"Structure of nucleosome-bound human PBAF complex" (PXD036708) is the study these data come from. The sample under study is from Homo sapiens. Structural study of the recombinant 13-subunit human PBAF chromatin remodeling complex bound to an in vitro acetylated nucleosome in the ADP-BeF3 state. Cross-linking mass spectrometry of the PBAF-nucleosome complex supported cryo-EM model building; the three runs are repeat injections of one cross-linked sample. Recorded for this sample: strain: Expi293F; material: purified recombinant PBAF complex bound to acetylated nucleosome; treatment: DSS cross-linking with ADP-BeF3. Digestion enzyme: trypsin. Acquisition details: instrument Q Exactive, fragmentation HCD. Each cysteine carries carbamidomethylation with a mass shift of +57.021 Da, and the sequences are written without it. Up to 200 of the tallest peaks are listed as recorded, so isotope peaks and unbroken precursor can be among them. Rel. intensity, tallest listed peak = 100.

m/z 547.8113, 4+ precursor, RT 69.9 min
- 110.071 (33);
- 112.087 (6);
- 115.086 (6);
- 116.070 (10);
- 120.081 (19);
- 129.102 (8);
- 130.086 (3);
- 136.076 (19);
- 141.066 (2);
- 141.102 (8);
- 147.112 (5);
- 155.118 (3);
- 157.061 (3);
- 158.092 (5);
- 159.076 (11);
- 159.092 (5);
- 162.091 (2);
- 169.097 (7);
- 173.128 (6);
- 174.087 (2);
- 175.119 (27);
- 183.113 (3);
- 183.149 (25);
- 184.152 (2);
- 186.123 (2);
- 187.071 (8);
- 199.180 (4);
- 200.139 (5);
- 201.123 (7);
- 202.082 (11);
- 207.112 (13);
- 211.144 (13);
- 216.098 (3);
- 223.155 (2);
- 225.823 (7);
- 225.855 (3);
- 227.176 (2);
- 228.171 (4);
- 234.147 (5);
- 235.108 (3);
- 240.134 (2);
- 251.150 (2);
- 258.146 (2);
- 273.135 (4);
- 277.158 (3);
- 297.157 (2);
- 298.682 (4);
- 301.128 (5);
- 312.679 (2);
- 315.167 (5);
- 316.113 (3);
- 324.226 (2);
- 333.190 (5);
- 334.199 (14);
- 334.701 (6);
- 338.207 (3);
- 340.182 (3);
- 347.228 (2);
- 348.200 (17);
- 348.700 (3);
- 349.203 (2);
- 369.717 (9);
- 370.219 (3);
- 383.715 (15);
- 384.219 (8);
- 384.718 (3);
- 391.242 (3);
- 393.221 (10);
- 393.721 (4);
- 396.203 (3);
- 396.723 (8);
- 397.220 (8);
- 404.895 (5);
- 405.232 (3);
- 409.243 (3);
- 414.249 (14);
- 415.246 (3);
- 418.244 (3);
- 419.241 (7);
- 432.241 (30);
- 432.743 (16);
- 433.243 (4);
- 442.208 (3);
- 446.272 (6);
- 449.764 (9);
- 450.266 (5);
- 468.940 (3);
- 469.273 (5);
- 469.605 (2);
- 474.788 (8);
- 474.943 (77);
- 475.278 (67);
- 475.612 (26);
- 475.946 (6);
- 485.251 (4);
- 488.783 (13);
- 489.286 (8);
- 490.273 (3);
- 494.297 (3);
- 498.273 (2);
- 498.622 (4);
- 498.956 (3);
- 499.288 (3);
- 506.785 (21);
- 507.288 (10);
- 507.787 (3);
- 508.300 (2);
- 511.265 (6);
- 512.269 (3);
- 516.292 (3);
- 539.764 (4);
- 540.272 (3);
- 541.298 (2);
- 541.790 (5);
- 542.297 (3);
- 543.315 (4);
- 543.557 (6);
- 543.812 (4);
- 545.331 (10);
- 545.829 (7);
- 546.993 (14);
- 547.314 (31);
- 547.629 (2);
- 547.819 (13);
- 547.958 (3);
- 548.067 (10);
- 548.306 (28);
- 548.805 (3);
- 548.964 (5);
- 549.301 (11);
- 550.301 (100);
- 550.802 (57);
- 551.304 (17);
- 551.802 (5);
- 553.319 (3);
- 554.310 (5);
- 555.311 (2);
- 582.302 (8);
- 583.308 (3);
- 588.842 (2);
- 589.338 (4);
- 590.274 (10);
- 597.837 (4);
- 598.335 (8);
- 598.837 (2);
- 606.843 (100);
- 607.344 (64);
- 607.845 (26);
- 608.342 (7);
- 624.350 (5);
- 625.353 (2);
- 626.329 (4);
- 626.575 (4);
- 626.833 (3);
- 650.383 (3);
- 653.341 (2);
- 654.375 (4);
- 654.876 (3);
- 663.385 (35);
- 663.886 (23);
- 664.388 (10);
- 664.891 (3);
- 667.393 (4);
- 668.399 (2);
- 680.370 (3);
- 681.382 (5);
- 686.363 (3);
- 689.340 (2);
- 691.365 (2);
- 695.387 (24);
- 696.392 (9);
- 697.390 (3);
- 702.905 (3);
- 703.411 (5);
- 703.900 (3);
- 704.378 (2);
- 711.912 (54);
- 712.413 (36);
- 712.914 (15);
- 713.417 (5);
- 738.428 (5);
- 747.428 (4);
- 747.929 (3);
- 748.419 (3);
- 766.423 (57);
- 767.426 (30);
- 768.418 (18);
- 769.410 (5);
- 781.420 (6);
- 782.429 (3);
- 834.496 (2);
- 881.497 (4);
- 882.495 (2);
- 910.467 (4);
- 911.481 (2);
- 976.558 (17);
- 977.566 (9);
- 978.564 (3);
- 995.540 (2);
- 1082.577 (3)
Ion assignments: y10++ = 550.301 | y11++ = 606.843 | y13+++ = 474.943 | y13+++ M+1 = 475.278 | y11++ M+1 = 607.344 | b7 = 766.423 | y10++ M+1 = 550.802 | y13++ = 711.912 | y13++ M+1 = 712.413 | y12++ = 663.385 | H immonium = 110.071 | b7 M+1 = 767.426 | b8++ = 432.241 | y1 = 175.119 | y11++ M+2 = 607.845 | y13+++ M+2 = 475.612 | internal-PL-CO = 183.149 | b6 = 695.387 | y12++ M+1 = 663.886 | y9++ = 506.785 | Y immonium = 136.076 | b6++ = 348.200 | b9 = 976.558 | y10++ M+2 = 551.304 | b8++ M+1 = 432.743 | y13++ M+2 = 712.914 | b7++ = 383.715 | y4 = 414.249 | internal-PL = 211.144 | b9++ = 488.783 | internal-SN = 202.082 | y12++ M+2 = 664.388 | y7++ = 393.221 | b10++ = 545.331 | y9++ M+1 = 507.288 | y8++ = 449.764 | b9 M+1 = 977.566 | b6 M+1 = 696.392 | y11-NH3++ = 598.335 | a2 = 141.102 | y4-NH3 = 397.220 | b9++ M+1 = 489.286 | b5 = 582.302 | b7++ M+1 = 384.219 | b2 = 169.097 | internal-LS = 201.123 | b10++ M+1 = 545.829 | b4 = 419.241 | y11++ M+3 = 608.342 | internal-PLHY = 511.265 | internal-LS-CO = 173.128 | precursor-NH3++++ = 543.557 | R-NH3 immonium = 112.087 | y13+++ M+3 = 475.946 | a5 = 554.310 | y13++ M+3 = 713.417 | internal-PLHYL = 624.350 | y11+++ = 404.895 | y6-NH3 = 681.382 | y8++ M+1 = 450.266 | internal-LSN = 315.167 | y1-NH3 = 158.092 | internal-HY = 301.128 | y14-H2O++ = 738.428 | y10-NH3++ = 541.790 | y10++ M+3 = 551.802 | y11-H2O++ = 597.837 | internal-LL-CO = 199.180 | y7++ M+1 = 393.721 | y12-H2O++ = 654.375 | precursor-NH3++++ M+1 = 543.812 | y14+++ = 498.622 | y14++ = 747.428 | b8++ M+2 = 433.243 | a6 = 667.393 | y8-NH3 = 881.497 | internal-HY-CO = 273.135 | precursor-H2O++++ = 543.315 | internal-HYLA = 485.251 | b6++ M+1 = 348.700 | b9 M+2 = 978.564 | internal-LS-H2O = 183.113 | y11+++ M+1 = 405.232 | internal-PLHY M+1 = 512.269 | b5 M+1 = 583.308 | y5-NH3 = 553.319 | y14++ M+1 = 747.929 | y10-NH3++ M+1 = 542.297 | y14+++ M+1 = 498.956 | y9++ M+2 = 507.787 | y14+++ M+2 = 499.288 | y13-H2O++ = 702.905 | b7++ M+2 = 384.718 | b7-H2O = 748.419 | a4 = 391.242 | y12++ M+3 = 664.891 | y10-NH3 = 1082.577 | y12-H2O++ M+1 = 654.876 | b6 M+2 = 697.390 | internal-SQ = 216.098 | internal-LSN-H2O = 297.157 | internal-LH = 251.150 | y11-NH3++ M+1 = 598.837 | b11++ = 588.842 | y8-NH3 M+1 = 882.495 | internal-LH-CO = 223.155 | internal-PLL = 324.226 | y10-H2O++ = 541.298 | internal-PLHYL M+1 = 625.353 | y9-NH3 = 995.540 | internal-PL-CO M+1 = 184.152 | internal-SN-CO = 174.087 | internal-LL = 227.176 | a6 M+1 = 668.399 | y9-NH3++ = 498.273 | internal-PAA = 240.134 | b6++ M+2 = 349.203 | a5 M+1 = 555.311
Best match: APLHYLAPLLSNLSQRPAAR 0.99
Mass error: -5.3 ppm; Cleavages seen: 13 of 19; Taxon: Homo sapiens; Neutral mass: 2187.216 Da